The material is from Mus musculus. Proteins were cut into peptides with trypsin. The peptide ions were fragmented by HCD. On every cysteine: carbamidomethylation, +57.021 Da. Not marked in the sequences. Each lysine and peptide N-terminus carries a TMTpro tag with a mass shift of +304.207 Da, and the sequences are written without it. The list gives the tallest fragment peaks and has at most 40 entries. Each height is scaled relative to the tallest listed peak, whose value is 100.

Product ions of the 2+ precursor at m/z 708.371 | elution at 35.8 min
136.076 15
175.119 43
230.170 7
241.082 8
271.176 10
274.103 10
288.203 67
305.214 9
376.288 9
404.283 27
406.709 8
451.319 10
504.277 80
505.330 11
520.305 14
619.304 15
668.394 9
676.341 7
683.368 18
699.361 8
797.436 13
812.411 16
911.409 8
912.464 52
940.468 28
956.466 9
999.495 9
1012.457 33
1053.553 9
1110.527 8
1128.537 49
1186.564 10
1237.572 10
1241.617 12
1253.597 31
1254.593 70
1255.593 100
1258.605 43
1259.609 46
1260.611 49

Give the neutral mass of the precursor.
Take the m/z, subtract 1.00728, multiply what remains by 2, and you get 1414.727 Da.

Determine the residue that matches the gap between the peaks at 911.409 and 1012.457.
The two peaks differ by 101.048; this matches threonine (T), residue mass 101.048.

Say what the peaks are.
y(1) +R (175.119), y(2) +I (288.203), y(4) +SE (504.277), y(5) +D (619.304), y(7) +YE (911.409), y(8) +T (1012.457), b(1) +V (404.283), b(2) +T (505.330), b(3) +Y (668.394), b(4) +E (797.436), b(5) +D (912.464), b(6) +S (999.495), b(7) +E (1128.537), b(8) +I (1241.617), y(2)-NH3 (271.176), b(7)-H2O (1110.527), a(1) (376.288), prec-H2O++ (699.361), imm. Y (136.076), intact tag (305.214)

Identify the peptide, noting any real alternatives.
{"VTYEDSEIR": "99%"}

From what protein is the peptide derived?
G-protein coupled receptor 22 (Gpr22, Q8BZL4), residues 413 to 421.

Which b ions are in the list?
b1, b2, b3, b4, b5, b6, b7 and b8.

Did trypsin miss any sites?
Missed cleavages: none.